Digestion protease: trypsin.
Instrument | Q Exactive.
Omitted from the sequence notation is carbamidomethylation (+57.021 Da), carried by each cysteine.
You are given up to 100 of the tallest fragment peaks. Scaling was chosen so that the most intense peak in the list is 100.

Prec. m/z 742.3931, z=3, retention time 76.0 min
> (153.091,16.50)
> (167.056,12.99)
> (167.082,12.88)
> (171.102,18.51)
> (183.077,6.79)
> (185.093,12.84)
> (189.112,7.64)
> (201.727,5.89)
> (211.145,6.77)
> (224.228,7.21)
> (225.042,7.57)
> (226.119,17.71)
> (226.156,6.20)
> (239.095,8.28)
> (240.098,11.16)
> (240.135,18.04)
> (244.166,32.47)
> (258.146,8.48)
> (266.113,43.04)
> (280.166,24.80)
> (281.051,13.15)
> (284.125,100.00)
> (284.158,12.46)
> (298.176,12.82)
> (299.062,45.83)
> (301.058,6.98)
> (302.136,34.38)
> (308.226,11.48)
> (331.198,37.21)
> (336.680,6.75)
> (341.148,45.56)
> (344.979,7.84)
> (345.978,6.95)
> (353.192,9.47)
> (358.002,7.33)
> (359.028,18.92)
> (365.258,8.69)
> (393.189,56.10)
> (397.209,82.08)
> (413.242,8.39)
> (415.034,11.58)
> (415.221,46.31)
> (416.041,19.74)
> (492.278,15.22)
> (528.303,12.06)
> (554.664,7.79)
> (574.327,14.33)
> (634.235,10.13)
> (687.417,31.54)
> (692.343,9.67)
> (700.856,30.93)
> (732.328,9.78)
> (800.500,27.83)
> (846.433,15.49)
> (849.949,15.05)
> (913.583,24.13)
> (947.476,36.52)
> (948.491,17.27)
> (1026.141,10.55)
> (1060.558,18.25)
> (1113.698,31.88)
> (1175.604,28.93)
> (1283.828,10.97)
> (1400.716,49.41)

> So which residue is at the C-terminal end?
Lysine [K].

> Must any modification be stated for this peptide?
Yes, specifically acetylation on the N-terminus.

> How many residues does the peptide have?
20 residues long.

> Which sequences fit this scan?
[Acetyl]-ASTLLPSLPQDITTDWLSPK
P(correct): 99%
Lower-ranked matches: nothing close

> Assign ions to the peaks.
167.082 -> internal PS-H2O | 183.077 -> b2-H2O | 185.093 -> internal PS | 211.145 -> internal LP | 226.119 -> internal PQ | 226.156 -> y2-H2O | 244.166 -> y2 | 280.166 -> internal LPS-H2O | 284.125 -> b3-H2O | 298.176 -> internal LPS | 302.136 -> b3 | 331.198 -> y3 | 341.148 -> internal PQD | 397.209 -> b4-H2O | 415.221 -> b4 | 528.303 -> b5 | 692.343 -> y12-NH3++ | 700.856 -> y12++ | 846.433 -> y7 | 947.476 -> y8 | 1060.558 -> y9 | 1175.604 -> y10 | 1400.716 -> y12